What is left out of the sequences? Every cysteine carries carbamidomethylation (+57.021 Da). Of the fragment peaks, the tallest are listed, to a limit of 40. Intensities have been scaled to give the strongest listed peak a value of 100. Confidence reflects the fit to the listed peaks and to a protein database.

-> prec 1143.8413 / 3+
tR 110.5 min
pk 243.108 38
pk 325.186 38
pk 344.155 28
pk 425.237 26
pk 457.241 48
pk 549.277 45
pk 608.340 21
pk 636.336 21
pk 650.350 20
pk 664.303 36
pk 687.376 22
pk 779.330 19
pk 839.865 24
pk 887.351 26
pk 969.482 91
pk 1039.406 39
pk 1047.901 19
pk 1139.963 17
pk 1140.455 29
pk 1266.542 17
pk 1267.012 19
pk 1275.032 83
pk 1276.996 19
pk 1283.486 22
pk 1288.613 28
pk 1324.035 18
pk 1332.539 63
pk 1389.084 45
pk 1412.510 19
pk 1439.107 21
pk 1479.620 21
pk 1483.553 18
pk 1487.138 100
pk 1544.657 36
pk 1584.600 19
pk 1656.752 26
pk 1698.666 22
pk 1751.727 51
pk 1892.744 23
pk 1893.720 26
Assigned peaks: 549.277 is y4; 664.303 is y5 +D; 779.330 is y6 +D; 1039.406 is y8 +ME; 1283.486 is y10 +ED; 1412.510 is y11 +E; 1483.553 is y12 +A; 1584.600 is y13 +T; 1698.666 is y14 +N; 1892.744 is y16 +GH; 1047.901 is y18++ +SD; 1139.963 is y20++ +AL; 1275.032 is y23++ +GNV; 1332.539 is y24++ +N[Deamidated]; 1389.084 is y25++ +I; 1487.138 is y27++ +PV; 457.241 is b4; 1324.035 is y24-NH3++; 325.186 is b3-H2O; 636.336 is b6-NH3; 243.108 is QN internal; 344.155 is TQN internal; 425.237 is PVIN[Deamidated] internal; 1140.455 is y20++ 13C
Match: ITQNPVIN[Deamidated]GNVALSDGHNTAEEDMEDDTSWR [0.98]
Elemental formula: C141H217N41O57S
Monoisotopic mass: 3428.5063 Da
Matched intensity: 64%
Bond coverage: 16 of 30
Neutral mass: 3428.502 Da

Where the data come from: Sample species: Homo sapiens. Sample conditions: strain: K562; treatment: none (nuclear proteome); extract: nuclear extract, FASP digest; method: label-free, SAX fractionation; fraction: SAX pH 3. Proteins were proteolysed with trypsin. Frag. method: HCD.